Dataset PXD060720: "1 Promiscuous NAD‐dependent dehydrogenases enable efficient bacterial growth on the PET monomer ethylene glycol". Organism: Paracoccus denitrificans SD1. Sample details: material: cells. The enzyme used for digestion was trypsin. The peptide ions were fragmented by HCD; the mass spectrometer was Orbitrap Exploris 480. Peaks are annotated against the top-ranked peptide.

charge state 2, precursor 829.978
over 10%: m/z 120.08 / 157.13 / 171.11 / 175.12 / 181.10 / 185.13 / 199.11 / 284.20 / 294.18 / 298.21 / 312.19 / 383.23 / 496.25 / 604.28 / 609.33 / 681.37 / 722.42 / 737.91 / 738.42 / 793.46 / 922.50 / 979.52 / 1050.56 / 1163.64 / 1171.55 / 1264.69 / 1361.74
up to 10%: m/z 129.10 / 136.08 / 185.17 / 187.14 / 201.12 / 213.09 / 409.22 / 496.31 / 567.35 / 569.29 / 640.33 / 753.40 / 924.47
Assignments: 175.12 (y1 +R); 409.22 (y3 +YA); 496.25 (y4 +S); 609.33 (y5 +L); 722.42 (y6 +L); 793.46 (y7 +A); 922.50 (y8 +E); 979.52 (y9 +G); 1050.56 (y10 +A); 1163.64 (y11 +L); 1264.69 (y12 +T); 1361.74 (y13 +P); 681.37 (y13++); 737.91 (y14++ +L); 185.13 (b2 +AI); 298.21 (b3 +L); 496.31 (b5 +PT); 157.13 (a2); 171.11 (internal PT-CO); 181.10 (internal PT-H2O); 199.11 (internal PT); 201.12 (internal LS); 294.18 (internal LPT-H2O); 312.19 (internal LPT); 383.23 (internal PTLA); 569.29 (internal PTLAGE); 136.08 (immonium Y)
First choice: AILPTLAGEALLSYAR
Estimated confidence: confident, 99%
Other candidates: none
Modified residues: none
Formula: C76H127N19O22
Calculated mass: 1657.9403 Da
Matched intensity: 88%